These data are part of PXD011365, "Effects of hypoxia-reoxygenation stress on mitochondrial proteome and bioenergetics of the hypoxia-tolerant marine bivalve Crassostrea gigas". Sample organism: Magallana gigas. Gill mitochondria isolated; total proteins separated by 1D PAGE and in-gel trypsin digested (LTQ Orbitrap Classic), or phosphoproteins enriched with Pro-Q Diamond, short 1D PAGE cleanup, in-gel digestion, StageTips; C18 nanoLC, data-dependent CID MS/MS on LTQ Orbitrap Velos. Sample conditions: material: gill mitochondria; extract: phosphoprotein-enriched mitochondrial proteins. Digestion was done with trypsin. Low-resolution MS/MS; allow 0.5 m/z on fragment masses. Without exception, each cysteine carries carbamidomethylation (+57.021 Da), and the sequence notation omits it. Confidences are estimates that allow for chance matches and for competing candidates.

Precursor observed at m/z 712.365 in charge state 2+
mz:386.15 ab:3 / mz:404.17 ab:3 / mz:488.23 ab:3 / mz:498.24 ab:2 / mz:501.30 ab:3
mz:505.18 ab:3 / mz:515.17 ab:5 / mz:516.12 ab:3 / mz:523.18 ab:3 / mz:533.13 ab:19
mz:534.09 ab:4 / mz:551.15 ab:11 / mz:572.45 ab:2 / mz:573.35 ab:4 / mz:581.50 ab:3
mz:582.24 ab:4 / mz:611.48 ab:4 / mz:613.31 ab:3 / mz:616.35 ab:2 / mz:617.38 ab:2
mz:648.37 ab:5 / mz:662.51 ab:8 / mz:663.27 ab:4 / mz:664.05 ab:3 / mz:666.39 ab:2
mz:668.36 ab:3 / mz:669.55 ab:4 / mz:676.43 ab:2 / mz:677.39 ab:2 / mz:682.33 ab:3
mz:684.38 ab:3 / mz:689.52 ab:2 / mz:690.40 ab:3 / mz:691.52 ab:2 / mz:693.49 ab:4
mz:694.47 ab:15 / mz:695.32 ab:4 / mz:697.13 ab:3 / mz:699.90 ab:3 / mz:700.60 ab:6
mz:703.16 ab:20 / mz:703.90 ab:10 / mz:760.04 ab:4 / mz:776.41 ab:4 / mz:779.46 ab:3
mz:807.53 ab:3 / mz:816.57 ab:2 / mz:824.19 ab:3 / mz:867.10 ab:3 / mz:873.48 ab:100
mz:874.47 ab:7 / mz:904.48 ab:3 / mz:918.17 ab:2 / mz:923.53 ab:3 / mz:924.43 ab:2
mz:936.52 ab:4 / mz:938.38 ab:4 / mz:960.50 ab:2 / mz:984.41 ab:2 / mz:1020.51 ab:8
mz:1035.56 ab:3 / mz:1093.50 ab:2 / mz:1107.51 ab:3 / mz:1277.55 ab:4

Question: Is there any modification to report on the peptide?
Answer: None to report.

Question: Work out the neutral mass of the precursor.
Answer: 1422.715 Da [(m/z − 1.00728) × 2].

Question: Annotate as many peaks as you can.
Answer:
mz,ion
501.30,y5
648.37,y6
873.48,y9
1020.51,y10
1107.51,y11
404.17,b4
551.15,b5
1093.50,b11
1277.55,b13
386.15,b4-H2O
533.13,b5-H2O
523.18,a5
703.16,p-H2O(2+)
874.47,y9 13C

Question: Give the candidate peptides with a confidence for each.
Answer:
1) DSNSFPGAFGLALK, probability 99%

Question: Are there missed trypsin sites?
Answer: No site was missed.

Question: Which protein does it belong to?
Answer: Importin subunit beta-1 (CGI_10019491, K1R2V1), residues 1970 to 1983; it is shared, with other genes numbering 1.

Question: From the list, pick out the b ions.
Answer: b4, b5, b11 and b13.

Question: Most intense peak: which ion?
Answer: m/z 873.48 corresponds to y9, i.e. the last 9 residues (PGAFGLALK), charge 1+.